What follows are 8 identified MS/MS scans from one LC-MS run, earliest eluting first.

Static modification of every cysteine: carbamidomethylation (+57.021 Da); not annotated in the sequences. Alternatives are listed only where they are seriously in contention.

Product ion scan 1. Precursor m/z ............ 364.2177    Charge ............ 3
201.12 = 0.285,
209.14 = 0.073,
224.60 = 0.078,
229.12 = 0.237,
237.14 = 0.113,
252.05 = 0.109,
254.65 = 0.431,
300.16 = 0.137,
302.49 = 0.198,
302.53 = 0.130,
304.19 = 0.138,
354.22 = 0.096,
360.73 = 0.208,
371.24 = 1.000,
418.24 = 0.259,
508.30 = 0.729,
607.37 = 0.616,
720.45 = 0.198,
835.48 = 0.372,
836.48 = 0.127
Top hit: AALDIVHPVR
Est. probability: 99%
Precursor mass error: +1.6 ppm
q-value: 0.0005
Peak labels:
| m/z | ion |
|---|---|
| 371.24 | y3+ |
| 508.30 | y4+ |
| 254.65 | y4++ |
| 607.37 | y5+ |
| 304.19 | y5++ |
| 720.45 | y6+ |
| 360.73 | y6++ |
| 835.48 | y7+ |
| 418.24 | y7++ |
| 354.22 | y3-NH3+ |
| 201.12 | internal LD-CO |
| 209.14 | internal VH-CO |
| 229.12 | internal LD |
| 237.14 | internal VH |
| 300.16 | internal ALD |

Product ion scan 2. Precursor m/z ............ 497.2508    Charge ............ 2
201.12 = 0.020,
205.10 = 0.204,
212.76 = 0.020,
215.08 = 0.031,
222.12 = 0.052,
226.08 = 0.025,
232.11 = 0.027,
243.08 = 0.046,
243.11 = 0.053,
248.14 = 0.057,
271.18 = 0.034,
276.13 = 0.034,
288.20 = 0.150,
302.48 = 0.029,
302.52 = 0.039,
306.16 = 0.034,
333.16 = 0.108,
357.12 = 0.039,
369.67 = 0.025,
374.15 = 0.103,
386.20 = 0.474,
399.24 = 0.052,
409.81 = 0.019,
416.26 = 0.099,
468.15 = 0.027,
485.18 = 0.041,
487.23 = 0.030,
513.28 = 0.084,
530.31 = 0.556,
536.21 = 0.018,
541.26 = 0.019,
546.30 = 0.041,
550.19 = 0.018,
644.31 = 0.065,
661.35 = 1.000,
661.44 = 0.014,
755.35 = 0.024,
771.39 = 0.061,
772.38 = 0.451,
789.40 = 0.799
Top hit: FGQMQQVR
Est. probability: 90%
Precursor mass error: +0.9 ppm
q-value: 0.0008
Peak labels:
| m/z | ion |
|---|---|
| 530.31 | y4+ |
| 661.35 | y5+ |
| 789.40 | y6+ |
| 205.10 | b2+ |
| 333.16 | b3+ |
| 513.28 | y4-NH3+ |
| 644.31 | y5-NH3+ |
| 772.38 | y6-NH3+ |
| 487.23 | internal MQQV |

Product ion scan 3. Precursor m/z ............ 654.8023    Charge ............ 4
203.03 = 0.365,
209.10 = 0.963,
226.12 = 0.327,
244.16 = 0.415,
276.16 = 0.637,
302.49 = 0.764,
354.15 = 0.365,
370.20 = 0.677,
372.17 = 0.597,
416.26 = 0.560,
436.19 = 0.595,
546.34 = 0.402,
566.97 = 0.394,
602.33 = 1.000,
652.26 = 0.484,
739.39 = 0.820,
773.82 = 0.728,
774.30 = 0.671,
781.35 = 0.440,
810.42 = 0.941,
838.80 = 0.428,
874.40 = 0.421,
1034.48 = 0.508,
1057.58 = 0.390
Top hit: HAYSFHQSSEEAGDFLAHADLQR
Est. probability: 90%
Precursor mass error: +0.4 ppm
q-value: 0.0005
Peak labels:
| m/z | ion |
|---|---|
| 416.26 | y3+ |
| 602.33 | y5+ |
| 739.39 | y6+ |
| 370.20 | y6++ |
| 810.42 | y7+ |
| 209.10 | b2+ |
| 372.17 | b3+ |
| 436.19 | b7++ |
| 652.26 | b11++ |
| 773.82 | b14++ |
| 354.15 | b3-H2O+ |

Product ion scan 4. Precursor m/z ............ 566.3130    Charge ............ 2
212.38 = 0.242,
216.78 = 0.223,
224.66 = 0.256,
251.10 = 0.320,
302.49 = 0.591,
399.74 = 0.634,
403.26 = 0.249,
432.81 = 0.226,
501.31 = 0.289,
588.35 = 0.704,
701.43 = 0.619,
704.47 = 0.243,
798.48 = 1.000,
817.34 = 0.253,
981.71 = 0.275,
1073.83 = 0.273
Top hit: ADFPLSVVQR
Est. probability: 90%
Precursor mass error: +2.7 ppm
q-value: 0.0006
Peak labels:
| m/z | ion |
|---|---|
| 501.31 | y4+ |
| 588.35 | y5+ |
| 701.43 | y6+ |
| 798.48 | y7+ |
| 399.74 | y7++ |

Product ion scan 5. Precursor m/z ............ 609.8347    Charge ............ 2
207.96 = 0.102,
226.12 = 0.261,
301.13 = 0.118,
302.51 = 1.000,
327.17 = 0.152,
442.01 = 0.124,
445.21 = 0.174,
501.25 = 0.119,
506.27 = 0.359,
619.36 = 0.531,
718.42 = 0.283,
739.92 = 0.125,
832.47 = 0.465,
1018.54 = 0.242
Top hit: VTWNVLFSPR
Est. probability: 99%
Precursor mass error: -0.7 ppm
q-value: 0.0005
Peak labels:
| m/z | ion |
|---|---|
| 506.27 | y4+ |
| 619.36 | y5+ |
| 718.42 | y6+ |
| 832.47 | y7+ |
| 1018.54 | y8+ |
| 501.25 | b4+ |
| 301.13 | internal WN |

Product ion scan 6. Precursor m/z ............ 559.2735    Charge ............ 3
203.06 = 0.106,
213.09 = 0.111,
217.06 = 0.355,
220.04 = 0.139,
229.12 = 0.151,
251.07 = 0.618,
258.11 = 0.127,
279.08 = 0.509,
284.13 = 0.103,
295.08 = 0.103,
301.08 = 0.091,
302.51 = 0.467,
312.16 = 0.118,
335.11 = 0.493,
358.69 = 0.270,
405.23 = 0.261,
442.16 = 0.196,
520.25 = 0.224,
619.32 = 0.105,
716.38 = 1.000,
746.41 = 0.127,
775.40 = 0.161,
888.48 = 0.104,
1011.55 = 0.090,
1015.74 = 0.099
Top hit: GAEEMETVIPVDVMR
Est. probability: 90%
Precursor mass error: +1.8 ppm
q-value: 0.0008
Peak labels:
| m/z | ion |
|---|---|
| 405.23 | y3+ |
| 520.25 | y4+ |
| 619.32 | y5+ |
| 716.38 | y6+ |
| 358.69 | y6++ |
| 258.11 | b3+ |

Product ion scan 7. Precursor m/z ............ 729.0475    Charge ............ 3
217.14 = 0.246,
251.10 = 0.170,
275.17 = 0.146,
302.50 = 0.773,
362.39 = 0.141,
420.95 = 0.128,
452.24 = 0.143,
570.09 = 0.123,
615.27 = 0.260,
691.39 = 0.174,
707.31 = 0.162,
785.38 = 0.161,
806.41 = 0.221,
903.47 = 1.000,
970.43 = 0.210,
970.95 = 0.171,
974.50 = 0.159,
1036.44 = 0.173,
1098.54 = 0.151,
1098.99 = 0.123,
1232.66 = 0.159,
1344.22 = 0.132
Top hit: IDLSNNQIAEIAPDAFQGLR
Est. probability: 90%
Precursor mass error: +1.5 ppm
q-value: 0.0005
Peak labels:
| m/z | ion |
|---|---|
| 691.39 | y6+ |
| 806.41 | y7+ |
| 903.47 | y8+ |
| 452.24 | y8++ |
| 974.50 | y9+ |
| 785.38 | b7+ |
| 1098.54 | b10+ |

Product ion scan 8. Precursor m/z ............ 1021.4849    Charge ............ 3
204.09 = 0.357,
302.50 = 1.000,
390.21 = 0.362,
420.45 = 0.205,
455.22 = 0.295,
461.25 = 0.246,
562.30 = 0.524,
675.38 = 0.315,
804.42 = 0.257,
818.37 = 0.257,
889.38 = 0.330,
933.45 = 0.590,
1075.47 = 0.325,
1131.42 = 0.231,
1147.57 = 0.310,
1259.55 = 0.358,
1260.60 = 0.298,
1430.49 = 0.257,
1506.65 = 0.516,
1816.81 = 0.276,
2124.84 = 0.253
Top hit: AIPELDAYEAEGLALDDEDVEELTASQR
Est. probability: 90%
Precursor mass error: +2.5 ppm
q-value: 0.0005
Peak labels:
| m/z | ion |
|---|---|
| 390.21 | y3+ |
| 461.25 | y4+ |
| 562.30 | y5+ |
| 675.38 | y6+ |
| 804.42 | y7+ |
| 933.45 | y8+ |
| 1147.57 | y10+ |
| 1506.65 | y13+ |

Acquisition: Sampled organism(s): Homo sapiens. Sample conditions: method: label-free LC-MS/MS, Q Exactive HF-X. The peptides come from proteins digested with trypsin. Ion dissociation was performed by HCD.